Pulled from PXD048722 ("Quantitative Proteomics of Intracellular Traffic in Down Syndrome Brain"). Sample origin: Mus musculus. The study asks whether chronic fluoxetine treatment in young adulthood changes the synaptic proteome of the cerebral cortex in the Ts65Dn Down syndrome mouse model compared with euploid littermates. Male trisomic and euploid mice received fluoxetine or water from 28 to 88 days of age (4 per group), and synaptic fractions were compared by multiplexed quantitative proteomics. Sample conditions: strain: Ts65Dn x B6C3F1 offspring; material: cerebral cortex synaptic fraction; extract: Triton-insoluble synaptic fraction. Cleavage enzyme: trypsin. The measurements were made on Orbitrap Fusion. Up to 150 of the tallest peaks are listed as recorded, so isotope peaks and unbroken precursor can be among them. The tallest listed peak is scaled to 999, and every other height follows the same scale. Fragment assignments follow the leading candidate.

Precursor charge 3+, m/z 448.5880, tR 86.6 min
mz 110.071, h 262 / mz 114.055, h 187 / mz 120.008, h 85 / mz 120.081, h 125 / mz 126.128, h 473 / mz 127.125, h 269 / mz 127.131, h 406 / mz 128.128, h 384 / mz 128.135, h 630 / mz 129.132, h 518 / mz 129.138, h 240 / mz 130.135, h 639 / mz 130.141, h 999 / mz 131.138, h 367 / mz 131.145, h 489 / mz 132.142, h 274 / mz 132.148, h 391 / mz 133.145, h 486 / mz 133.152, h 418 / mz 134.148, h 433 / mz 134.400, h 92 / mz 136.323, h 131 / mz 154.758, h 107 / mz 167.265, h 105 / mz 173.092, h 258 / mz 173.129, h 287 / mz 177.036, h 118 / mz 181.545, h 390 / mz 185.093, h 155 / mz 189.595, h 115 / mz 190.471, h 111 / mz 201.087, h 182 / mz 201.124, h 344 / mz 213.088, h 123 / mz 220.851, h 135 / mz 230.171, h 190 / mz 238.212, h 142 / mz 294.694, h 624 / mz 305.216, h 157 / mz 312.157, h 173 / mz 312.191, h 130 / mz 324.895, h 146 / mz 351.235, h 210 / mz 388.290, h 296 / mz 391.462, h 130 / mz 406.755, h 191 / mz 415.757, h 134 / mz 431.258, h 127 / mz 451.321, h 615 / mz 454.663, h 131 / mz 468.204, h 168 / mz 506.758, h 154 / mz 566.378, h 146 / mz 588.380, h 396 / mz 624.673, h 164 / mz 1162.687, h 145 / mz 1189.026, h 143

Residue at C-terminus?
Lysine (K)

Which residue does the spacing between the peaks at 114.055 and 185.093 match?
A residue mass of 71.037, that of alanine (A), matches the observed gap of 71.038.

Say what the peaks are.
451.321 y1 +K(tmtpro), 588.380 y2 +H, 294.694 y2^2, 351.235 y3^2 +L, 415.757 y4^2 +E, 114.055 b1 +(ac)-A, 185.093 b2 +A, 406.755 y4-18^2, 110.071 immonium H, 305.216 tag ion, 126.128 reporter, 127.125 reporter, 127.131 reporter, 128.128 reporter, 128.135 reporter, 129.132 reporter, 129.138 reporter, 130.135 reporter, 130.141 reporter, 131.138 reporter, 131.145 reporter, 132.142 reporter, 132.148 reporter, 133.145 reporter, 133.152 reporter, 134.148 reporter

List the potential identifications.
#1 (ac)-AAETVELHK(tmtpro) (confident, 99%)

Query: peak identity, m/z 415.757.
The ion at m/z 415.757 is y4^2, corresponding to the last 4 residues (ELHK), charge 2+.

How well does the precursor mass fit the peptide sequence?
The theoretical m/z is 448.5879, which gives an error of +0.3 ppm.